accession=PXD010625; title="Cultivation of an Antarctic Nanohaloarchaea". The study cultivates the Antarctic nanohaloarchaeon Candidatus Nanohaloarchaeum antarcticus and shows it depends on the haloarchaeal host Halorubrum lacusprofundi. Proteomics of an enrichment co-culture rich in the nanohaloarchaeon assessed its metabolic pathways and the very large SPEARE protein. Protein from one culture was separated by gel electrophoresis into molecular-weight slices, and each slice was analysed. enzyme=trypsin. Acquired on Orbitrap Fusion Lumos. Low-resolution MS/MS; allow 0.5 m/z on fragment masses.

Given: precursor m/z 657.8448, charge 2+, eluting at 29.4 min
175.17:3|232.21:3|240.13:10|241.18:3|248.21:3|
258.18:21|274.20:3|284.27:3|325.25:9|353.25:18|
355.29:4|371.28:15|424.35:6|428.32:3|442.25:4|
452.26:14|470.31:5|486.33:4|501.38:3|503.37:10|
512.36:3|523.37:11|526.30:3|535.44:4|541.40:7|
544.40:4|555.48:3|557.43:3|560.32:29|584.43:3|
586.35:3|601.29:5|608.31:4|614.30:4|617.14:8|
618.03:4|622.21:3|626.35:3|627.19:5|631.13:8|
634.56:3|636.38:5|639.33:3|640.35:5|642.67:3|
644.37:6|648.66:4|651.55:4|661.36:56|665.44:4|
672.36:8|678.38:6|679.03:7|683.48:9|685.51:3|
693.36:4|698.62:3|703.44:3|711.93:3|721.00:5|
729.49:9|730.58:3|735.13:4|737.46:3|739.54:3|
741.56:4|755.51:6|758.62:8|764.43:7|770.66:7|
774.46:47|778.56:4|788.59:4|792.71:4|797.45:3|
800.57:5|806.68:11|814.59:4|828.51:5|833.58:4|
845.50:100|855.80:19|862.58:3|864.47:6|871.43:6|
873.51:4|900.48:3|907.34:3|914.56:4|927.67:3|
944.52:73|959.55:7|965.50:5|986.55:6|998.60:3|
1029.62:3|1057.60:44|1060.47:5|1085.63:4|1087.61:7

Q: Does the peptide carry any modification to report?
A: Yes, it bears carbamidomethylation on C10.

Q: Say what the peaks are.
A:
| m/z | ion |
|---|---|
| 845.50 | y8 |
| 944.52 | y9 |
| 661.36 | y6 |
| 774.46 | y7 |
| 1057.60 | y10 |
| 560.32 | y5 |
| 258.18 | b2 |
| 353.25 | b3-H2O |
| 371.28 | b3 |
| 452.26 | b4-H2O |
| 523.37 | b5-H2O |
| 240.13 | b2-H2O |
| 503.37 | y4 |
| 541.40 | b5 |
| 755.51 | b7 |
| 644.37 | y6-NH3 |
| 470.31 | b4 |
| 828.51 | y8-NH3 |
| 486.33 | y4-NH3 |
| 737.46 | b7-H2O |
| 175.17 | y1 |

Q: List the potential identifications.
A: {"EQIVAITGPC[Carbamidomethyl]AR": "99%"}

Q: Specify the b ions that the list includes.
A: b2, b3, b4, b5 and b7.